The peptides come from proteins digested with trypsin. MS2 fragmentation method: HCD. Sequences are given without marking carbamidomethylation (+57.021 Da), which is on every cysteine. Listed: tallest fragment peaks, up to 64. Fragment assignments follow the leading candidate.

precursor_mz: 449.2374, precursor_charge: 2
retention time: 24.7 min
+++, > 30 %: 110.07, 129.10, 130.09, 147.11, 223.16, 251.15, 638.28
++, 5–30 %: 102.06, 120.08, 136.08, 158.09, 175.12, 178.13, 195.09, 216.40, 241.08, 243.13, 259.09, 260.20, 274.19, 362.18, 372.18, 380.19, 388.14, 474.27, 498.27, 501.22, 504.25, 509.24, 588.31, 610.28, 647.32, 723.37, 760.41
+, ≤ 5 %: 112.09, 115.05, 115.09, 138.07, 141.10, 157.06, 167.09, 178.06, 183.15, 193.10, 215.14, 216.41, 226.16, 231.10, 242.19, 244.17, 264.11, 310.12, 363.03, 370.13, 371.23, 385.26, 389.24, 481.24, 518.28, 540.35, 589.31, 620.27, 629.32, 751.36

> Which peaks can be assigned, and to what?
102.06 imm(E); 110.07 imm(H); 129.10 y1-H2O; 130.09 y1-NH3; 147.11 y1; 215.14 int. LE-CO; 223.16 a2; 231.10 int. EE-CO; 241.08 int. EE-H2O; 242.19 y2-H2O; 243.13 int. LE; 251.15 b2; 259.09 int. EE; 260.20 y2; 362.18 b3-H2O; 370.13 int. EEE-H2O; 371.23 y3-H2O; 372.18 int. LEE; 380.19 b3; 388.14 int. EEE; 389.24 y3; 481.24 a4; 501.22 int. LEEE; 509.24 b4; 518.28 y4; 610.28 a5; 620.27 b5-H2O; 629.32 y5-H2O; 638.28 b5; 647.32 y5; 723.37 a6; 751.36 b6; 760.41 y6

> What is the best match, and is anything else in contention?
HLEEELK - high, 90%

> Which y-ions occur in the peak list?
y1, y2, y3, y4, y5 and y6.

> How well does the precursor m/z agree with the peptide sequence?
Error -0.1 ppm vs. calculated m/z 449.2374.